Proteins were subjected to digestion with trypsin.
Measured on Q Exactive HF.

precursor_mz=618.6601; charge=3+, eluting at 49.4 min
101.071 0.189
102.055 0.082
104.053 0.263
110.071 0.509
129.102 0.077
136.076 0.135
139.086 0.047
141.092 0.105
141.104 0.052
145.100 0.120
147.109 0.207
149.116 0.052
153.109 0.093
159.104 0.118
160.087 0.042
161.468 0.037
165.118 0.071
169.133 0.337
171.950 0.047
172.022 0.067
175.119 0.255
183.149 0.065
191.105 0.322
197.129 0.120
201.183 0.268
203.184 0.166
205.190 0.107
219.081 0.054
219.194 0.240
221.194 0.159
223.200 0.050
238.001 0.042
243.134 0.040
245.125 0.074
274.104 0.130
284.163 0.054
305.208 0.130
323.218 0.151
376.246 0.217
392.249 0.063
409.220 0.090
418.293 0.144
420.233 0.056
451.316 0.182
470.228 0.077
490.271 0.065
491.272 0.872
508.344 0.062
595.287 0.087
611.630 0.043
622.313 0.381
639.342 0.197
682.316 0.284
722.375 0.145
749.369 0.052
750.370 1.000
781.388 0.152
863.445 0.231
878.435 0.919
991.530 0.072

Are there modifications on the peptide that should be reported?
Yes. To be listed: an iTRAQ 8-plex tag on the N-terminus.

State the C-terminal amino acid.
Residue: arginine (R).

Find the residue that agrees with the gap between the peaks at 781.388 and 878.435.
The step is 97.047; proline (P) has residue mass 97.053 and matches it.

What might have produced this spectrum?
{"[iTRAQ8plex]-ADMQILPVSGEFSR": "99%"}

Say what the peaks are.
175.119: y1+; 409.220: y3+; 595.287: y5+; 682.316: y6+; 781.388: y7+; 878.435: y8+; 991.530: y9+; 376.246: b1+; 491.272: b2+; 622.313: b3+; 750.370: b4+; 863.445: b5+; 245.125: y2-NH3+; 722.375: a4+; 169.133: PV-CO internal; 197.129: PV internal; 274.104: SGE internal; 284.163: PVS internal; 101.071: imm. Q; 102.055: imm. E; 104.053: imm. M

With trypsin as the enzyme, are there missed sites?
Zero.

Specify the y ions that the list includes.
y1, y3, y5, y6, y7, y8 and y9.